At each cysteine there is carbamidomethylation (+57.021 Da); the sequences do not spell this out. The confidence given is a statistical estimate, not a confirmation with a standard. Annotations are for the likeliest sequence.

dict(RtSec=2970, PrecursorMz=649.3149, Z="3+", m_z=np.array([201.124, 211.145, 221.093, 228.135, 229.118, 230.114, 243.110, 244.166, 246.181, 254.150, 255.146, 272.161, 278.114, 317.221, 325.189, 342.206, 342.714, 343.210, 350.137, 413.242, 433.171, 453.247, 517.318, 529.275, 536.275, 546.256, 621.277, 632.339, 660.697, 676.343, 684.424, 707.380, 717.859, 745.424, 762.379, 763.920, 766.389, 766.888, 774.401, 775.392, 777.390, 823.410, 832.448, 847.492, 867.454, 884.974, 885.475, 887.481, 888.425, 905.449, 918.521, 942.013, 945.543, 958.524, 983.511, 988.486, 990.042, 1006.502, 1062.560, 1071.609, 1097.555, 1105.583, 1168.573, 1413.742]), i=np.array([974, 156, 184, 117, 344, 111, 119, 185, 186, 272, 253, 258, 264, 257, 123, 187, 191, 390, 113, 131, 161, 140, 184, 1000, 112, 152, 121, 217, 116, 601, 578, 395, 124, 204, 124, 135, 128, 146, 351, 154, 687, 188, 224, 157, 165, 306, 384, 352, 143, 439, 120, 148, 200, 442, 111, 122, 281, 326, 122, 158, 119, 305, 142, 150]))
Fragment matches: 343.210 -> y3 | 529.275 -> y5 | 676.343 -> y6 | 777.390 -> y7 | 905.449 -> y8 | 1006.502 -> y9 | 221.093 -> b2 | 350.137 -> b3 | 255.146 -> y2-NH3 | 888.425 -> y8-NH3 | 988.486 -> y9-H2O | 433.171 -> b4-H2O | 546.256 -> b5-H2O
Call: YGETIYNVTQTFGEAPR
Probability correct: 0.99
Other contenders: none close
Modified residues: none | Elemental formula: C87H128N22O29 | Theoretical neutral mass: 1944.9218 Da | Precursor mass error: +0.6 ppm | Order taken from the database: Y1-G2, T4-V8, G13-E14, A15-R17

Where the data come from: The sample comes from Galleria mellonella. Recorded for this sample: material: saliva; time: larva; medium: beeswax. Protease used: trypsin. Instrument = Q Exactive HF.